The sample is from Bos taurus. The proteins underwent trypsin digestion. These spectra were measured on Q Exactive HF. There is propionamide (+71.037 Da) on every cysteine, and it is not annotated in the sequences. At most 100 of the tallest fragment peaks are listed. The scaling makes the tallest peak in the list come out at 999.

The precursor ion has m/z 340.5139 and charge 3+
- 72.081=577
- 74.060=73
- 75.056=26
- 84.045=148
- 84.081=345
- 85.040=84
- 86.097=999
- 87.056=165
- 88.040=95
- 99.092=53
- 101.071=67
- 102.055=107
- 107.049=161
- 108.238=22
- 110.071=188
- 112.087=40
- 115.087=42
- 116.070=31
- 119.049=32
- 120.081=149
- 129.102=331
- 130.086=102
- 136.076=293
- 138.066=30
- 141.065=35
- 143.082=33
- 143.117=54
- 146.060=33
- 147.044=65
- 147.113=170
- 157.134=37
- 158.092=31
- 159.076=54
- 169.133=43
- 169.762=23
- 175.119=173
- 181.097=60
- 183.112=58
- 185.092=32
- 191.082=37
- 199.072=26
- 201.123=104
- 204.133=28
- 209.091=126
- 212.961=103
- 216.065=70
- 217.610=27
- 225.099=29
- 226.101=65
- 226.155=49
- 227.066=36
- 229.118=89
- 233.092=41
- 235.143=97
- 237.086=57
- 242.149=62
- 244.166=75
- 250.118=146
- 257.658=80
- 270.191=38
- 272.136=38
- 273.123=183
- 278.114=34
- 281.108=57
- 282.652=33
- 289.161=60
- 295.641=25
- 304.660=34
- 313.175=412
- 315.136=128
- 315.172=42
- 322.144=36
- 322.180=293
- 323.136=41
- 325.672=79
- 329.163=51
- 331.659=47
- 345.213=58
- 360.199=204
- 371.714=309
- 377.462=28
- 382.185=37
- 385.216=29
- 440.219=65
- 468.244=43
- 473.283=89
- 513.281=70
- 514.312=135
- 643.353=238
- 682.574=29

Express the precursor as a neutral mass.
1018.520 Da, calculated as (m/z − 1.00728) × 3.

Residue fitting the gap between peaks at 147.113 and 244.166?
The separation is 97.053, consistent with proline (P) at residue mass 97.053.

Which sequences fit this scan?
NYVENRPK (0.98)

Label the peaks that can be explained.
{"y1": 147.113, "y1++": 74.060, "y2": 244.166, "y4": 514.312, "y4++": 257.658, "y5": 643.353, "y5++": 322.180, "y6++": 371.714, "b2": 278.114, "y1-H2O": 129.102, "y1-NH3": 130.086, "y2-H2O": 226.155, "y5-H2O++": 313.175, "a1": 87.056, "a2": 250.118, "imm V": 72.081, "imm E-H2O": 84.045, "imm K-NH3": 84.081, "imm E": 102.055, "imm R-NH3": 112.087, "imm Y": 136.076}

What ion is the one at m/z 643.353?
m/z 643.353 = y5; the last 5 residues (ENRPK), charge 1+.

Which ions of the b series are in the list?
b2.